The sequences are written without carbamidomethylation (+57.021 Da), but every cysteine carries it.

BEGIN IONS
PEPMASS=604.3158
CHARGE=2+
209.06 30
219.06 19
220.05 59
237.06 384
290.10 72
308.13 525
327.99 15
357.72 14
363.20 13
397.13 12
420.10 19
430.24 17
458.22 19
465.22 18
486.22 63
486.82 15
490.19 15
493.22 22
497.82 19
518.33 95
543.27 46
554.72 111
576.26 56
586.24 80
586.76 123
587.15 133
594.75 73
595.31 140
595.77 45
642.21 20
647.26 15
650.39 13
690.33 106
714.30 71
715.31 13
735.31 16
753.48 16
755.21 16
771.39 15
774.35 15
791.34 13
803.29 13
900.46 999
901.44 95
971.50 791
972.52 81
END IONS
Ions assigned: {"a2": 209.06, "b2-NH3": 220.05, "b2": 237.06, "b3-H2O": 290.10, "b3": 308.13, "y3": 363.20, "y9^2+": 486.22, "b5": 518.33, "y10^2+": 554.72, "y5-NH3": 576.26, "p-H2O^2+": 595.31, "y6": 690.33, "y8": 900.46, "y8 isotope": 901.44, "y9": 971.50, "y9 isotope": 972.52}
Best hit: VHAPIPTEGMR - 0.99
Molecular formula: C52H86N16O15S
Bonds covered: 5 of 10
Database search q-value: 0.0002
Protein: Ferredoxin (BAE27_00960, A0A1E7YR69)
Protein's organism: Acidithiobacillus caldus
Neutral mass: 1206.617 Da

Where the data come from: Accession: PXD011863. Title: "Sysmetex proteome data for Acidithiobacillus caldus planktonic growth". Biological source: Acidithiobacillus caldus. Recorded for this sample: material: planktonic cells. Enzyme: trypsin. The data come from LTQ Orbitrap Elite. The fragment scans are low resolution (about ±0.5 m/z).